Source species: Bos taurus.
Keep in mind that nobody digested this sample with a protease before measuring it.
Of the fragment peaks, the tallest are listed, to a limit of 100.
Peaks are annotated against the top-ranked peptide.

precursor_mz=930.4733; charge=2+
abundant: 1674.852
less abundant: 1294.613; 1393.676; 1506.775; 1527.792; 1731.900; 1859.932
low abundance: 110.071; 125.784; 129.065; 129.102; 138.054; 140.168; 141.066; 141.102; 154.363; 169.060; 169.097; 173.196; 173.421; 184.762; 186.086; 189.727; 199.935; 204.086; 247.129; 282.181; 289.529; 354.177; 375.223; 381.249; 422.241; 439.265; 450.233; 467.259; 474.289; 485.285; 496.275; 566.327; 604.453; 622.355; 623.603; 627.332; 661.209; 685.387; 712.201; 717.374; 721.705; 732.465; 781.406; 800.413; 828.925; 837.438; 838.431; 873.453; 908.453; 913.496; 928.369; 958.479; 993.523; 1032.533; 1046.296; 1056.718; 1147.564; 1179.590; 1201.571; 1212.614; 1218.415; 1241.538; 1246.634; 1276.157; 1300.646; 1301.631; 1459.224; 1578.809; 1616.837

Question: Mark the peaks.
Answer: 247.129 = y2 | 375.223 = y3 | 474.289 = y4 | 717.374 = y6 | 993.523 = y8 | 1179.590 = y10 | 1294.613 = y11 | 1393.676 = y12 | 1506.775 = y13 | 1674.852 = y15 | 186.086 = b2 | 354.177 = b4 | 467.259 = b5 | 566.327 = b6 | 828.925 = y15-H2O^2 | 169.060 = b2-NH3 | 450.233 = b5-NH3 | 439.265 = a5 | 1859.932 = precursor | 141.102 = PA-CO internal | 169.097 = PA internal | 282.181 = PAI internal | 381.249 = PAIV internal | 496.275 = PAIVD internal

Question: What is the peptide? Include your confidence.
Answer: GQPAIVDGELYNEVKVE (confident, 99%)

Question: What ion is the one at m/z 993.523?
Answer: Identity of m/z 993.523: y8 - the last 8 residues (LYNEVKVE), charge 1+.

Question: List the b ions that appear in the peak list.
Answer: b2, b4, b5 and b6.